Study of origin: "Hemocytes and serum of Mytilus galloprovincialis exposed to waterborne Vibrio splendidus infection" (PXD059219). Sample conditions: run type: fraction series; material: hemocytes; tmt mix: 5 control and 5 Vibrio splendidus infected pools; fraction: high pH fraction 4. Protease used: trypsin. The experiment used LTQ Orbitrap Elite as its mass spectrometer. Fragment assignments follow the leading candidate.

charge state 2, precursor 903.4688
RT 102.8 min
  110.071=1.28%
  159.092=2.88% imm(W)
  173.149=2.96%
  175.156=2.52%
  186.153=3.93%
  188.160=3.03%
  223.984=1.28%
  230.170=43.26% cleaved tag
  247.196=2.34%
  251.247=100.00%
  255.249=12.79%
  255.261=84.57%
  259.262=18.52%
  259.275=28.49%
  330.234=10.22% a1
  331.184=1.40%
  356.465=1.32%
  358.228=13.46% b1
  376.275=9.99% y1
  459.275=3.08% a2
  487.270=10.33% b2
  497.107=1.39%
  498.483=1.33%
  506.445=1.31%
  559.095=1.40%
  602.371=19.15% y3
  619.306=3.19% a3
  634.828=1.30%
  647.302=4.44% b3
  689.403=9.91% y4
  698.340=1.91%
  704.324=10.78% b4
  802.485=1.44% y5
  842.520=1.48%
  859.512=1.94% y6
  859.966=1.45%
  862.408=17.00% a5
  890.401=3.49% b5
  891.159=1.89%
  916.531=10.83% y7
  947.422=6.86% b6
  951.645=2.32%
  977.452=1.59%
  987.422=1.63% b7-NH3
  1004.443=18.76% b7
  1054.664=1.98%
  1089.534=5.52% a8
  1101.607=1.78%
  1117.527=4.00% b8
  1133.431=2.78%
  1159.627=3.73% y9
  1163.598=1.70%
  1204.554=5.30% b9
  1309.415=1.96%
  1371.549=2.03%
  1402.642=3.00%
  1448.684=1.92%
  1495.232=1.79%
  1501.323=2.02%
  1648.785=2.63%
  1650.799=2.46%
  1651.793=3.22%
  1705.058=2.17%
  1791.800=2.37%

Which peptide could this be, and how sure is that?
{"(tmt)-QEC(cam)GWGGISPEK(tmt)": "99%"}